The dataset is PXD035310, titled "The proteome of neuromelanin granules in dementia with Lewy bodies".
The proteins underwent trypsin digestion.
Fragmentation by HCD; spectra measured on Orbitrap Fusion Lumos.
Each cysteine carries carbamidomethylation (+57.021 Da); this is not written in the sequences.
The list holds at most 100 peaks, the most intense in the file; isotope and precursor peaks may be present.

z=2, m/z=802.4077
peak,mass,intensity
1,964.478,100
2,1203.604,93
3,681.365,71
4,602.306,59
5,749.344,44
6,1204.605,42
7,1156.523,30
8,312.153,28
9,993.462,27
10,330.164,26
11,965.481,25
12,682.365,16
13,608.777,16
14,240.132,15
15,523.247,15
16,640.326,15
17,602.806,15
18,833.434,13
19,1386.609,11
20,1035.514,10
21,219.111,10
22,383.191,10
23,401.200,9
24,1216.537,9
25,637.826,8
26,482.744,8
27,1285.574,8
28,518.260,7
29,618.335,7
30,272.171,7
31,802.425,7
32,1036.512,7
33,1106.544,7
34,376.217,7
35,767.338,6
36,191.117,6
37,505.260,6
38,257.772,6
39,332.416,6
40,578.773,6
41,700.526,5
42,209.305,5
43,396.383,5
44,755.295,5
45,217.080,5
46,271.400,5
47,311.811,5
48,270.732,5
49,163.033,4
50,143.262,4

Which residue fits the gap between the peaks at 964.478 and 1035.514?
The peaks are 71.036 apart, matching alanine (A) with residue mass 71.037.

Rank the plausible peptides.
ESLAPAAPADPGPASPR (very strong, 99%)

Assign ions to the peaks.
217.08 b2 | 240.13 internal-APA | 272.17 y2 | 312.15 b3-H2O | 330.16 b3 | 383.19 b4-H2O | 401.20 b4 | 482.74 y10++ | 518.26 y11++ | 523.25 internal-PAAPAD | 602.31 y13++ | 602.81 y13++ isotope | 637.83 y14++ | 640.33 b7 | 681.37 y7 | 682.37 y7 isotope | 964.48 y10 | 965.48 y10 isotope | 1035.51 y11 | 1036.51 y11 isotope | 1106.54 y12 | 1203.60 y13 | 1204.61 y13 isotope
Apparently also in the isolation window: FATEYCNTIEGTAK, 2+, precursor 802.87. Ions: 219.11 b2 | 376.22 y4 | 505.26 y5 | 833.43 y8 | 993.46 y9 | 1156.52 y10 | 1386.61 y12